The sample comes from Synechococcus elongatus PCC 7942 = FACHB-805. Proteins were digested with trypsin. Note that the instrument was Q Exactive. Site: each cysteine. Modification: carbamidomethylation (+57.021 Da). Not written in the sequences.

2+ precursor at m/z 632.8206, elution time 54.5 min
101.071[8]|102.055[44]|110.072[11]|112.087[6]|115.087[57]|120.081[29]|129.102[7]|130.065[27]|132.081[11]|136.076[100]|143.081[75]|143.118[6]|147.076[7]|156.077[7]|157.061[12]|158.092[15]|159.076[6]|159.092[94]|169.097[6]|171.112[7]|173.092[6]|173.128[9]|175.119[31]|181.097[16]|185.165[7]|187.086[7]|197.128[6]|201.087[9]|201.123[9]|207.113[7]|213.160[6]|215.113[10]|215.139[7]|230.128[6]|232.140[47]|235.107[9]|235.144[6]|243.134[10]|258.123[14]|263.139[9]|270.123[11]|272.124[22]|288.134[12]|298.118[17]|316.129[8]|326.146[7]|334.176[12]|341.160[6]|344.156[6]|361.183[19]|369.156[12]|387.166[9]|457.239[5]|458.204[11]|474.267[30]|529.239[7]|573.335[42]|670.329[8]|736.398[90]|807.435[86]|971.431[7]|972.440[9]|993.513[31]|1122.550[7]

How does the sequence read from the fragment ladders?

Converting the precursor at m/z 632.8206 (2+) to neutral mass gives 1263.627 Da.

y ions read from the C-terminal end; the starting point is water plus a proton (19.018):
y1 175.119: +156.101 = R
y2 232.140: +57.021 = G
y3 361.183: +129.043 = E
y4 474.267: +113.084 = L/I
y5 573.335: +99.068 = V
y6 736.398: +163.063 = Y
y7 807.435: +71.037 = A
y8 993.513: +186.078 = W
y9 1122.550: +129.037 = E
Taking the last y ion from MH+ leaves 142.08 = a mass that would fit A + A

Starting from a proton (1.007), the b series reads from the N-terminus:
b2 143.081: +142.074 = a mass that would fit A + A
b3 272.124: +129.043 = E
b4 458.204: +186.080 = W
b5 529.239: +71.035 = A

The steps fix <gap 142.074>EWAYVLEGR, where a mass stands for residues that they leave open. L = Leu or Ile.

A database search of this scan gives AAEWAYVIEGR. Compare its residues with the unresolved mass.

142.074 = AA (calculated 142.074)
Calculated mass 1263.625 Da; observed 1263.627 Da.

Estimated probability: 99%
Ions assigned:
ion	m/z
immonium Y	136.076
immonium W	159.092
y6	736.398
y7	807.435
b2	143.081
a2	115.087
y2	232.140
immonium E	102.055
y5	573.335
y8	993.513
y1	175.119
y4	474.267
b3	272.124
y3	361.183
internal EW-H2O	298.118
y1-NH3	158.092
internal WA	258.123
internal AYV	334.176
internal AEW-H2O	369.156
internal EW-CO	288.134
b4	458.204
y2-NH3	215.113
internal IE	243.134
internal YV	263.139
internal AE	201.087
internal AY	235.107
internal AEW	387.166
internal EW	316.129
y9	1122.550
internal AY-CO	207.113
internal VI-CO	185.165
internal IE-CO	215.139
b5	529.239
internal VI	213.160
y3-NH3	344.156
internal YV-CO	235.144
immonium R-NH3	112.087
internal WA-CO	230.128
internal AE-CO	173.092
y4-NH3	457.239